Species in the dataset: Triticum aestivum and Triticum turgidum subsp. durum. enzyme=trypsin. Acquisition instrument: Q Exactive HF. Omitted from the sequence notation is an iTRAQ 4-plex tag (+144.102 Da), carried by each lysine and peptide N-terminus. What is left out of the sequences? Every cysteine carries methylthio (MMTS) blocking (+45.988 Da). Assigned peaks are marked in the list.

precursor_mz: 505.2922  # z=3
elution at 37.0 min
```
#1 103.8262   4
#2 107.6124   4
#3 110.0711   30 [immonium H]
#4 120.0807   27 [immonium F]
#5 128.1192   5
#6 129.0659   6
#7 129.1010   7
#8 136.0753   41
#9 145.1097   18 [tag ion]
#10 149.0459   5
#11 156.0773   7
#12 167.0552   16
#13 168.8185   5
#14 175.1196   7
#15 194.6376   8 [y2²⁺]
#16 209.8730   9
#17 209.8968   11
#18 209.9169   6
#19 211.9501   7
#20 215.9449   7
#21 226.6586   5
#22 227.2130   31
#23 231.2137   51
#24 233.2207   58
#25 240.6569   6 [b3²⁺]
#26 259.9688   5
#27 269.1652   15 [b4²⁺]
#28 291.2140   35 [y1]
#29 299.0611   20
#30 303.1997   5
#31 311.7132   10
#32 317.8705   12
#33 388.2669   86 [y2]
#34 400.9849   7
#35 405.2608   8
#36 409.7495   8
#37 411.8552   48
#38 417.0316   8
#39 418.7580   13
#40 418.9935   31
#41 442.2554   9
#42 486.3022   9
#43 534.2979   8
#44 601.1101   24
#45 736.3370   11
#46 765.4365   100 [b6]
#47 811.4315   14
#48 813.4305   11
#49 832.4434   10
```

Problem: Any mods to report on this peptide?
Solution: Negative.

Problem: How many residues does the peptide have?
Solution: 11 residues long.

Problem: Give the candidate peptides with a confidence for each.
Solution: VVHGIDVFDPK [fairly high, 95%]

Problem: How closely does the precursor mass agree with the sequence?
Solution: Calculated m/z 505.2921 implies an error of +0.2 ppm.

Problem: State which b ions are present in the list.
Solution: b3, b4 and b6.

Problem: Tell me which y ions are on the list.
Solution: y1 and y2.

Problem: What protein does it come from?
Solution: Sucrose synthase (TRITD_2Av1G053920, A0A9R1R4J2, Triticum turgidum), residues 550 to 560 (shared; other genes: 22).